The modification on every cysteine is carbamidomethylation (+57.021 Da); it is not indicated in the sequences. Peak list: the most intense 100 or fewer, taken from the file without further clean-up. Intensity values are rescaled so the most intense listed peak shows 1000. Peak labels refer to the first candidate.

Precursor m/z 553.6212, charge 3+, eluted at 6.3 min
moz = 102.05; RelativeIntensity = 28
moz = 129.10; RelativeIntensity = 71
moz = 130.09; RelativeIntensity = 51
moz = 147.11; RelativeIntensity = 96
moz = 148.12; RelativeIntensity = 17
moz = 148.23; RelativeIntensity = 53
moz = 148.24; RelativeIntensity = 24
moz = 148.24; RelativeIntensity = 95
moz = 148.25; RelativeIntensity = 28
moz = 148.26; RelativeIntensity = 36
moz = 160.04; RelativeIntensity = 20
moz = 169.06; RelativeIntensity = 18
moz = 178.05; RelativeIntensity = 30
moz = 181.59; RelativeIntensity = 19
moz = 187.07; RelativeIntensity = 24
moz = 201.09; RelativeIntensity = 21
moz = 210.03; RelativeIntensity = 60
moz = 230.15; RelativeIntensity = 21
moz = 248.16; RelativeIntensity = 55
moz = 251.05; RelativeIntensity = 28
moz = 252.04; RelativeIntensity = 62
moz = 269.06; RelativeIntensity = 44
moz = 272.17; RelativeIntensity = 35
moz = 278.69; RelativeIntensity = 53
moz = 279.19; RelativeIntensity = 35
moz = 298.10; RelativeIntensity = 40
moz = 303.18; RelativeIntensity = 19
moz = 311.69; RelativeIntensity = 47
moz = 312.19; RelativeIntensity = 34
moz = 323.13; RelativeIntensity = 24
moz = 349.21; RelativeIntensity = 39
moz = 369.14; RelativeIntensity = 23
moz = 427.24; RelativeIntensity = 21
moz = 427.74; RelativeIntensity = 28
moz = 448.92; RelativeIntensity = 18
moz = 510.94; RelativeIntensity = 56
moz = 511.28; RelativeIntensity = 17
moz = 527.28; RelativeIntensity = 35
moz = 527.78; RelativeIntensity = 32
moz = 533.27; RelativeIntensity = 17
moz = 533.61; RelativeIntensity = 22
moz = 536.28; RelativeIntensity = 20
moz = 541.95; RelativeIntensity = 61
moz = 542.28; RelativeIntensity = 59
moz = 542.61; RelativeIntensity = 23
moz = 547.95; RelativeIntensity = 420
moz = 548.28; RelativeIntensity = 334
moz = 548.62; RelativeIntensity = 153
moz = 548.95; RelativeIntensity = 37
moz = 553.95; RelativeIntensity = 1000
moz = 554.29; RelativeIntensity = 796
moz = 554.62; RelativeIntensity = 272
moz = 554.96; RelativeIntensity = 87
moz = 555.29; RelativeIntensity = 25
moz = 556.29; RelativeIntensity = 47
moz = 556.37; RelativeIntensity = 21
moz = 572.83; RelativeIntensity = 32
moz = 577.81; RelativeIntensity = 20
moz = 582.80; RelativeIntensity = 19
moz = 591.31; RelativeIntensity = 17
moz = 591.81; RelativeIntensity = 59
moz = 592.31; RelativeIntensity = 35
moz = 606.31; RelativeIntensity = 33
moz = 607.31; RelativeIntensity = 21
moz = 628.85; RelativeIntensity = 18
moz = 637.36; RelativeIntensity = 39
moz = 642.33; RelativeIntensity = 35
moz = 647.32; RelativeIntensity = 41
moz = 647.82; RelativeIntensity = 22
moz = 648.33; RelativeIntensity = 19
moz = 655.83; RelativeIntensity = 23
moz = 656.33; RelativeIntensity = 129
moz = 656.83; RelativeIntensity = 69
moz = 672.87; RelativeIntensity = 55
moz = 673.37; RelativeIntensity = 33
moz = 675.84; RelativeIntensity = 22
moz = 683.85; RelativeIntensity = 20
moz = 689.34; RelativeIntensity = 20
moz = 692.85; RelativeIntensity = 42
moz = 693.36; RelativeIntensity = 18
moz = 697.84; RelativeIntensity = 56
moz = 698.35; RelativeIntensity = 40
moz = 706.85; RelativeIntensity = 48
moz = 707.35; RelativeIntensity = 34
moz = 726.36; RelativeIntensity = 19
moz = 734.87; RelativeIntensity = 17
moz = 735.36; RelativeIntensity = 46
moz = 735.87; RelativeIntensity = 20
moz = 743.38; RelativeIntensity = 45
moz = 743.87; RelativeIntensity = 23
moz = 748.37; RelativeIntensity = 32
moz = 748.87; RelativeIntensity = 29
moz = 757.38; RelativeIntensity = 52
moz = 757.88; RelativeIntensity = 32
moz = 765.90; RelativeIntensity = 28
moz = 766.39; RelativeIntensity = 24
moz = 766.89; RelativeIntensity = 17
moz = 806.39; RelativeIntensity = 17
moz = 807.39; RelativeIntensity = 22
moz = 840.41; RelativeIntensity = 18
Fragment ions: y1 (147.11) | y2 (248.16) | y3 (349.21) | y6 (606.31) | y8 (806.39) | b7++ (427.24) | b9++ (527.28) | b11++ (591.31) | b12++ (655.83) | y1-H2O (129.10) | y1-NH3 (130.09) | y2-H2O (230.15) | imm. E (102.05) | y1 13C (148.12) | b9++ 13C (527.78) | y6 13C (607.31)
Possible sequences: {"KRPREGEAEGAETTK": "99%"}
Mods: none
Chemical formula: C67H115N23O26
Cleavages seen: 6 of 14
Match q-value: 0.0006
Source protein: Serine/threonine-protein kinase Chk2 (CHEK2, O96017)
Location: 520-534
Order not shown by the fragments: K1-E7, A8-E9, G10-A11

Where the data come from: Protease used: trypsin. MS used: Orbitrap Eclipse.